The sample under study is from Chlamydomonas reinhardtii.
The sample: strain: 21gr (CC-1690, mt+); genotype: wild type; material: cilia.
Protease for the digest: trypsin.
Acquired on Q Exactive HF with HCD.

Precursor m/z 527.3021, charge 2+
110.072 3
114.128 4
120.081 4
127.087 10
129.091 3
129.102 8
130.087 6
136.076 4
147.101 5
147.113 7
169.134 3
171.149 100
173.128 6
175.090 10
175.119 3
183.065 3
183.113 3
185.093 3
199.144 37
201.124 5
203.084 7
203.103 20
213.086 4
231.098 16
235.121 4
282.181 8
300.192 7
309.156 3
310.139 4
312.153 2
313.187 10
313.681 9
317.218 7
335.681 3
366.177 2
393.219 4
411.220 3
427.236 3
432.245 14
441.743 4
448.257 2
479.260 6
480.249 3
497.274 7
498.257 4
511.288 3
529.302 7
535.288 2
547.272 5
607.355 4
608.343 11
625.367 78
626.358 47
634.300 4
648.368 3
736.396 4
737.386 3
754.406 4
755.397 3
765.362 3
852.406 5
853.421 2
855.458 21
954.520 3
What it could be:
1. VVTEPPNGLK (high)
Modified residues: none
Molecular formula: C47H80N12O15
Monoisotopic mass: 1052.5866 Da
Explained intensity: 65%
Bond coverage: 6 of 9
Measured neutral mass: 1052.590 Da
Residues whose order the peaks leave open: P5-N7, G8-L9
Annotated peaks: 147.11 y1 | 317.22 y3 | 625.37 y6 | 313.19 y6++ | 754.41 y7 | 855.46 y8 | 954.52 y9 | 199.14 b2 | 300.19 b3 | 737.39 b7 | 129.10 y1-H2O | 130.09 y1-NH3 | 511.29 y5-NH3 | 608.34 y6-NH3 | 736.40 y7-H2O | 282.18 b3-H2O | 411.22 b4-H2O | 171.15 a2 | 173.13 VT-CO internal | 183.11 VT-H2O internal | 201.12 VT internal | 203.10 TE-CO internal | 213.09 TE-H2O internal | 231.10 TE internal | 309.16 PPN internal | 366.18 PPNG internal | 479.26 PPNGL internal